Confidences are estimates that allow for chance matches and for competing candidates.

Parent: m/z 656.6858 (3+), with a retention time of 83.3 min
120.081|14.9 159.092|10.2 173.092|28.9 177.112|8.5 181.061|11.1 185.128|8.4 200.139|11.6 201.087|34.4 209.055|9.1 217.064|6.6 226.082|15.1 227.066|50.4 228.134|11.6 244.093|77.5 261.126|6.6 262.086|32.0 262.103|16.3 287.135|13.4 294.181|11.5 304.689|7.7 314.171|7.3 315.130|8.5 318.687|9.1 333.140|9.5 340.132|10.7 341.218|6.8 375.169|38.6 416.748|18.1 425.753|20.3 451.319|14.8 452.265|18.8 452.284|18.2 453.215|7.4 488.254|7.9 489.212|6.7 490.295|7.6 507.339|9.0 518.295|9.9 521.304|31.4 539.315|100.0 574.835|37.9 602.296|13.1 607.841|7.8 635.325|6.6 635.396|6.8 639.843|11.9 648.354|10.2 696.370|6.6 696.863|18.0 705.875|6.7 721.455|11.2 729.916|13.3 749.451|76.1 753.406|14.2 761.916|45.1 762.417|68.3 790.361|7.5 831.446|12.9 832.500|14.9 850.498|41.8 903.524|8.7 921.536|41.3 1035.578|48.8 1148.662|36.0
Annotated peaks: [(120.081, "immonium F"), (173.092, "int(TA)"), (185.128, "int(LA)"), (200.139, "int(NL-CO)"), (201.087, "int(AE)"), (228.134, "int(NL)"), (244.093, "y2-H2O"), (261.126, "int(LM[+15.9949])"), (262.086, "int(M[+15.9949]N)"), (262.103, "y2"), (287.135, "int(TAN)"), (314.171, "int(LAE)"), (315.130, "y3-H2O"), (333.140, "y3"), (341.218, "int(NLL)"), (375.169, "int(NLM[+15.9949])"), (452.284, "b1"), (488.254, "int(LM[+15.9949]NL)"), (489.212, "int(NLM[+15.9949]N)"), (521.304, "b2-H2O"), (539.315, "b2"), (721.455, "a4"), (749.451, "b4"), (850.498, "b5"), (903.524, "b6-H2O"), (921.536, "b6"), (1035.578, "b7"), (1148.662, "b8")]
First choice: [+304.2071]-FSPLTANLM[+15.9949]NLLAEN, confident
Precursor mass error: -0.1 ppm
Matched intensity: 57%
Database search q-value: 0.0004
Protein: ATP synthase peripheral stalk subunit OSCP, mitochondrial (Atp5po, Q9DB20)
Species: Mus musculus
Observed mass: 1967.036 Da
Cleavage: one end was not made by the enzyme
Order taken from the database: P3-L4, M9-L12, E14-N15

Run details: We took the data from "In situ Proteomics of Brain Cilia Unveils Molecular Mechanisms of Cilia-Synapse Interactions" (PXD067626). The analysed material came from Mus musculus. Recorded for this sample: extract: streptavidin-enriched biotinylated proteins; fraction: fraction 10. The peptides result from digestion with trypsin. The peptide ions were fragmented by HCD.